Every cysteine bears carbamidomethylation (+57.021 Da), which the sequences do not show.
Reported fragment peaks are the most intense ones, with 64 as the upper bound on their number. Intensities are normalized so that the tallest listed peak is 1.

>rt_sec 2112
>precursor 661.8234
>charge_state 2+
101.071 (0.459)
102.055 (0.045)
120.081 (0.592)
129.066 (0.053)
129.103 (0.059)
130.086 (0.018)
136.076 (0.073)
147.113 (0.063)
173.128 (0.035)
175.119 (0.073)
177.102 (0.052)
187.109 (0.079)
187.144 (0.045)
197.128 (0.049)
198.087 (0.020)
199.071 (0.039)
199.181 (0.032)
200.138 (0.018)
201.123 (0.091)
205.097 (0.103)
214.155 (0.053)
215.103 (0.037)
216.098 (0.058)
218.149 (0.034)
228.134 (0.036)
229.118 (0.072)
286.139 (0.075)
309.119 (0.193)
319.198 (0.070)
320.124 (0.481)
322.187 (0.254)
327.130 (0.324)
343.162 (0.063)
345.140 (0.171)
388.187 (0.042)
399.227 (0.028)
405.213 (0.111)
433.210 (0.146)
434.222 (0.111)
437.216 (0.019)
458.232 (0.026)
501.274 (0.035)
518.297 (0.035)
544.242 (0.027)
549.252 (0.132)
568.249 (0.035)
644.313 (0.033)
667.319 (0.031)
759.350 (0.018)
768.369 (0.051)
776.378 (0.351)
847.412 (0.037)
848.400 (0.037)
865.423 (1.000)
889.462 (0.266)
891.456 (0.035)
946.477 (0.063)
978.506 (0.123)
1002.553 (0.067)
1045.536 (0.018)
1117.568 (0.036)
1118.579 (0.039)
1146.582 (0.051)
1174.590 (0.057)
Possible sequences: {"FGDLLNIDDTAK isolated at M+1": "90%"}
Modifications: none
Chemical formula: C58H92N14O21
Share of listed intensity explained: 44%
Bonds covered: 10 of 11
Protein: Sorbin and SH3 domain-containing protein 1 (SORBS1, Q9BX66)
Ions assigned:
120.081 → immonium F
129.103 → y1-H2O
130.086 → y1-NH3
147.113 → y1
177.102 → a2
200.138 → y2-H2O
201.123 → y2-NH3
205.097 → b2
218.149 → y2
286.139 → internal-GDL
319.198 → y3
320.124 → b3
343.162 → internal-NID
399.227 → internal-GDLL
405.213 → a4
433.210 → b4
434.222 → y4
549.252 → y5
759.350 → y7-NH3
776.378 → y7
889.462 → y8
1002.553 → y9
1117.568 → y10
1118.579 → y10 isotope
1174.590 → y11

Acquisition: The biological material was derived from Homo sapiens. Recorded for this sample: run type: fraction series; strain: Hep3B; material: cells; health: hepatocellular carcinoma; method: Q Exactive, data-dependent LC-MS/MS; fraction: fraction 6. Fragmentation used: HCD.